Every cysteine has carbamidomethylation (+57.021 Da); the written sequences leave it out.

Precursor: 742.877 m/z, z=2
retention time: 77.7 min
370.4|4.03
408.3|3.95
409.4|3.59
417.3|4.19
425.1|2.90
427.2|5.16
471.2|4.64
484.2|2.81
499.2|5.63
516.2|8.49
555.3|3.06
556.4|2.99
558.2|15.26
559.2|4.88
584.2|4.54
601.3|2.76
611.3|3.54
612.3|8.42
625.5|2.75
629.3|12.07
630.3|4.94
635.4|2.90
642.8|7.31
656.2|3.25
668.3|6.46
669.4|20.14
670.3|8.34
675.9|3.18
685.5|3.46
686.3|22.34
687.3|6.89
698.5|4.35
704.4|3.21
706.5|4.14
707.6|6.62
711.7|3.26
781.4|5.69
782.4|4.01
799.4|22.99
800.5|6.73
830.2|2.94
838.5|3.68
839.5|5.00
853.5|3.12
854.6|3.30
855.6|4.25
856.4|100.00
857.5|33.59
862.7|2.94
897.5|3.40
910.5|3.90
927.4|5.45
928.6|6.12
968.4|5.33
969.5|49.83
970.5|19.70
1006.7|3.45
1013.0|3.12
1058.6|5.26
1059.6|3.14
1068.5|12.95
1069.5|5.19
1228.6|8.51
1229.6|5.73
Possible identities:
- AGQCVIGLQMGTNK(+8) - very high
Modified residues: a heavy SILAC label on K14; Intensity explained: 66%; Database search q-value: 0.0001; Source protein: Calponin-2 (CNN2, Q99439); Residues: 161-174
What each peak is: y8 (856.4); y9 (969.5); y8 iso1 (857.5); y7 or b8 (799.4); y6 or b7 (686.3); y9 iso1 (970.5); y5 (558.2); y10 (1068.5); b6 (629.3); y11 (1228.6); b5 (516.2); b6-NH3 (612.3); y11 iso1 (1229.6); b5-NH3 (499.2); b9 (927.4); b10 (1058.6); y10 iso1 (1069.5); y4 (427.2); b6 iso1 (630.3); y5 iso1 (559.2); y8-H2O (838.5); b6-H2O (611.3); b10 iso1 (1059.6); a6 (601.3)

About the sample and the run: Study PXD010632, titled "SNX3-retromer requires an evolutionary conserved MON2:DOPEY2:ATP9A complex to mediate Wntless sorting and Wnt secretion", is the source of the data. The sample was taken from Homo sapiens. Conditions of this sample: strain: RPE-1; material: cell lysate; extract: GFP nanotrap immunoprecipitation; silac channels: GFP (light), GFP-SNX3 (medium), GFP-SNX12 (heavy). Peptides were generated by digestion with trypsin. MS2 spectra: CID, acquired on LTQ Orbitrap Velos. Fragment tolerance: 0.5 m/z.